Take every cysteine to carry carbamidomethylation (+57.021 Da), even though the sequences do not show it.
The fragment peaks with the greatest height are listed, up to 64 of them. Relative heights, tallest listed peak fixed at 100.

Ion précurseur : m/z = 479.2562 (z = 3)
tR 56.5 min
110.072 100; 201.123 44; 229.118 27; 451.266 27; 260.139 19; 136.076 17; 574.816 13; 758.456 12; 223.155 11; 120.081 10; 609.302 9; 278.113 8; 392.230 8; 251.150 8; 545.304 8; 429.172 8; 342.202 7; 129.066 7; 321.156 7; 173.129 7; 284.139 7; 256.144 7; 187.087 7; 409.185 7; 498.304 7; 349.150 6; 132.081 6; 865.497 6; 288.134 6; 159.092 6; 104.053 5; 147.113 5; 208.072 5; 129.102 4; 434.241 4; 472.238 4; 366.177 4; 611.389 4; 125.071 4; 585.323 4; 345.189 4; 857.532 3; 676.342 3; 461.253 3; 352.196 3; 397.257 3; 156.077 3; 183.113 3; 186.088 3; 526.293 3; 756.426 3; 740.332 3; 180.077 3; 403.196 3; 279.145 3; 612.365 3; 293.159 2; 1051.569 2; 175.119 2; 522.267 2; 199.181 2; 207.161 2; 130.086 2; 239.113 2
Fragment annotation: {"y1-H2O": 129.102, "y1-NH3": 130.086, "imm Y": 136.076, "y1": 147.113, "imm W": 159.092, "a2": 260.139, "b2": 288.134, "y3": 461.253, "y7++": 526.293, "y8++": 574.816, "y6": 865.497, "y7": 1051.569}
Peptide call: TWPWYKLWQK [99%]
Chemical formula: C74H98N16O14
Theoretical neutral mass: 1434.7448 Da
Precursor mass error: +1.3 ppm
Share of listed intensity explained: 16%
Cleavages seen: 5 of 9
Protein match: Myosin heavy chain, muscle (PSYICH_LOCUS1747, A0A9P0CBR1)
Order not fixed by the main ion series: T1-W2, Y5-L7, W8-Q9
Further peaks fit a co-eluting peptide: LTQELLMSLSM[Oxidation]R (3+), giving y1 175.119, y3 409.185, b4 472.238, b5 585.323, y5 609.302

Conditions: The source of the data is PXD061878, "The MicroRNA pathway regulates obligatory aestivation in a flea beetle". The sample comes from Psylliodes chrysocephalus. The sample: material: whole body, adult females (pool of 4). The enzyme used for digestion was trypsin. Note that the data were acquired on Q Exactive with HCD fragmentation.